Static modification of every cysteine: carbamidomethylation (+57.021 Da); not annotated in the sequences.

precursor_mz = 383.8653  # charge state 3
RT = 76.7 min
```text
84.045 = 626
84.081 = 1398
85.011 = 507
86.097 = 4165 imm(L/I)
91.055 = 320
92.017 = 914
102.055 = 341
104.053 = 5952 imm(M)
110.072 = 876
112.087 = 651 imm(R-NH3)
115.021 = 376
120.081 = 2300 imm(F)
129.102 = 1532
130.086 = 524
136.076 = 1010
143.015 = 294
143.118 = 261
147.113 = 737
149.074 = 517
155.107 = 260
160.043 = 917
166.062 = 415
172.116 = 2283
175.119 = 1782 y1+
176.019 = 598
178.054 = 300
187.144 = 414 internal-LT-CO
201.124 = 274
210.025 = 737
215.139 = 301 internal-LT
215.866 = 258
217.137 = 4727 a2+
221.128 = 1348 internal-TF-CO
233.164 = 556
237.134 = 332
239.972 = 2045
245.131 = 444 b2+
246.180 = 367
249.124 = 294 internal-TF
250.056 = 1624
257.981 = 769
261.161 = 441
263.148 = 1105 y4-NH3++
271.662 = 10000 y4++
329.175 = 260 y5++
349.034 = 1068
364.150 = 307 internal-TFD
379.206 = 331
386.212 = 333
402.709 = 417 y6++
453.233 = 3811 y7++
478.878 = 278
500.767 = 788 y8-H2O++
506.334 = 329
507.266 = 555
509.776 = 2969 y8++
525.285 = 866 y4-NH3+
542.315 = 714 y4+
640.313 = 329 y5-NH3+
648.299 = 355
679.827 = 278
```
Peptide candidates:
- MLTFDPNRR - firm
Mods: none; Calculated mass: 1148.5761 Da; Bond coverage: 6 of 8; Residues the ladder does not order: P6-R8

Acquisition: The sample was obtained from Arabidopsis thaliana. Proteins were digested with trypsin. Spectrometer: Q Exactive Plus.